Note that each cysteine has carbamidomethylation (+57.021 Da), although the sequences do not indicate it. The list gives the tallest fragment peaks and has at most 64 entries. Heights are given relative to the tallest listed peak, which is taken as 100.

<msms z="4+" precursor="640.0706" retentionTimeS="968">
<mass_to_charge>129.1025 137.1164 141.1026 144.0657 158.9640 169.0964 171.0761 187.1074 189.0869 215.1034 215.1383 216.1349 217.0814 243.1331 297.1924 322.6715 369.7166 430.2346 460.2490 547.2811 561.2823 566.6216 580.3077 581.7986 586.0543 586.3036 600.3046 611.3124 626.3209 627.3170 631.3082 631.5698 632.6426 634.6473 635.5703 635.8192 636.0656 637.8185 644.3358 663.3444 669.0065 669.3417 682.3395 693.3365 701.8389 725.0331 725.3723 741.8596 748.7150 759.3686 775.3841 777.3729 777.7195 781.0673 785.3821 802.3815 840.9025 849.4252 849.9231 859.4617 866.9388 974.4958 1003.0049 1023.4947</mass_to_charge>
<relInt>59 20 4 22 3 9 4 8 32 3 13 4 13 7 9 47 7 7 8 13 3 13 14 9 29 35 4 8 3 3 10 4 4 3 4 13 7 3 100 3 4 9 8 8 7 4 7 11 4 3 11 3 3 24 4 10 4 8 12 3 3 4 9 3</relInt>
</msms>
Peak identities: 460.25 y4 | 547.28 y5 | 644.34 y6 | 322.67 y6^2 | 859.46 y8 | 430.23 y8^2 | 974.50 y9 | 580.31 y11^2 | 637.82 y12^2 | 701.84 y13^2 | 802.38 y15^2 | 682.34 y19^3 | 725.03 y20^3 | 748.72 y21^3 | 781.07 y22^3 | 586.05 y22^4 | 611.31 y23^4 | 217.08 b2 | 627.32 b6 | 626.32 y6-H2O | 693.34 y13-NH3^2 | 840.90 b16-H2O^2 | 189.09 a2 | 635.57 precursor-H2O^4 | 635.82 precursor-NH3^4 | 141.10 internal PA-CO | 169.10 internal PA | 216.13 internal KS | 297.19 internal PAK | 586.30 y22^4+i | 636.07 precursor-NH3^4+i | 725.37 y20^3+i
Peptide call: DTPAKNAQKSNQN[Deamidated]GKDSKPSSTPR
Estimated confidence: 98%
Lower-ranked matches: nothing close
Modified residues: deamidation on N13
Molecular formula: C103H173N35O41
Calculated monoisotopic mass: 2556.2528 Da
Precursor mass error: +0.2 ppm
Matched intensity: 61%
Organism: Homo sapiens
Neutral mass: 2556.253 Da

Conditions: Organism of origin: Homo sapiens. The sample: material: cell lysate; method: SILAC, Q Exactive; silac pair: MCF-10A vs MCF-7. The protein sample was treated with trypsin for digestion. Fragment ions were generated by HCD.